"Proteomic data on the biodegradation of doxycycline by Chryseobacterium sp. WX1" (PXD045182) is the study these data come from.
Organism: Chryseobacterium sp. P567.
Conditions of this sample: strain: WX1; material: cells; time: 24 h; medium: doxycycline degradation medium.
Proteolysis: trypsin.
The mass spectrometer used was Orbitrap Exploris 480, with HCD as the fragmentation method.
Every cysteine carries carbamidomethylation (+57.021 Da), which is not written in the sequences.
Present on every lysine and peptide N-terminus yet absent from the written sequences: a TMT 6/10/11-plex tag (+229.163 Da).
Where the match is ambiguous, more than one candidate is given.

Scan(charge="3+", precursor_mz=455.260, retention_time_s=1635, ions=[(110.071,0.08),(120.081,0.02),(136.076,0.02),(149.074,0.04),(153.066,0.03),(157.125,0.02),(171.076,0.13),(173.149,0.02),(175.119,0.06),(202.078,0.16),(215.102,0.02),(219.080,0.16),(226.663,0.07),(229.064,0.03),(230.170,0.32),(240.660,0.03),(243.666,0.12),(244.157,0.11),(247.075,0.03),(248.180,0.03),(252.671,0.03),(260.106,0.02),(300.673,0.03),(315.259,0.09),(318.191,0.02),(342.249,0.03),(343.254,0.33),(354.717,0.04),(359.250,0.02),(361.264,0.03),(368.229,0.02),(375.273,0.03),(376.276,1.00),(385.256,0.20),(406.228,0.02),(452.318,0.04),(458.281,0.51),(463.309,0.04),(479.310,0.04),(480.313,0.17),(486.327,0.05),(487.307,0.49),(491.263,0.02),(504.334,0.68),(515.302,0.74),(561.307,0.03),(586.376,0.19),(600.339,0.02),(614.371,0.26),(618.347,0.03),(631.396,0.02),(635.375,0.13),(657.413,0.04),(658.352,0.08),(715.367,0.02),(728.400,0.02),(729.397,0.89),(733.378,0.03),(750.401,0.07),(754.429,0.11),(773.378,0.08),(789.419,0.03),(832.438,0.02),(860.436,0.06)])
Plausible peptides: {"LN(deam)GVDMQK": 0.99}
PTMs: deamidation on N2 | Elemental formula: C53[13C]8H104N12[15N]2O18S | Calculated mass: 1362.7583 Da | Bond coverage: 7 of 7 | Neutral mass: 1362.758 Da
Ion assignments: 376.276 = y1; 504.334 = y2; 252.671 = y2(2+); 635.375 = y3; 318.191 = y3(2+); 750.401 = y4; 343.254 = b1; 458.281 = b2; 515.302 = b3; 614.371 = b4; 729.397 = b5; 860.436 = b6; 359.250 = y1-17; 486.327 = y2-18; 244.157 = y2-17(2+); 618.347 = y3-17; 733.378 = y4-17; 832.438 = y5-17; 315.259 = a1; 487.307 = a3; 586.376 = a4; 215.102 = int(VD); 219.080 = int(DM-28); 247.075 = int(DM); 260.106 = int(MQ); 230.170 = whole tag